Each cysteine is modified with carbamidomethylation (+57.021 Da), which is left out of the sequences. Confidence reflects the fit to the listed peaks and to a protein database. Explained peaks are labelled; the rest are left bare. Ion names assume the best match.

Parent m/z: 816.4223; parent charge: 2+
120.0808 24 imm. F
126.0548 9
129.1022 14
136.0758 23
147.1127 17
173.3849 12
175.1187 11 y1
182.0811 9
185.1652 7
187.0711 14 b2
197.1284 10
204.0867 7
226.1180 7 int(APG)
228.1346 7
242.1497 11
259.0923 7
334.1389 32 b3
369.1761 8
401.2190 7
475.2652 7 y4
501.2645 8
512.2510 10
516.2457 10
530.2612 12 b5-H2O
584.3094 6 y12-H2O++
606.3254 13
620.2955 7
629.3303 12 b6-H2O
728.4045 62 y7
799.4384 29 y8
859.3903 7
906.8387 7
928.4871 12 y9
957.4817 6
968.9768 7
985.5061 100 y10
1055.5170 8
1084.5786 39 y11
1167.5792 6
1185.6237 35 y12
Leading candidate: EGFLTVGEAPGVTAQR (prob. 99%)
Molecular formula: C71H114N20O24
Theoretical neutral mass: 1630.8315 Da
Precursor error: -0.9 ppm
Intensity explained: 63%
Bond coverage: 10 of 15
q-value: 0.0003
Neutral mass: 1630.830 Da
Order not shown by the fragments: E1-G2, P10-V12, T13-Q15

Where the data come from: Conditions of this sample: organism: human gut microbiota; material: fecal microbes (stool). Peptides were produced with trypsin as the protease. Acquired on Orbitrap Fusion with HCD.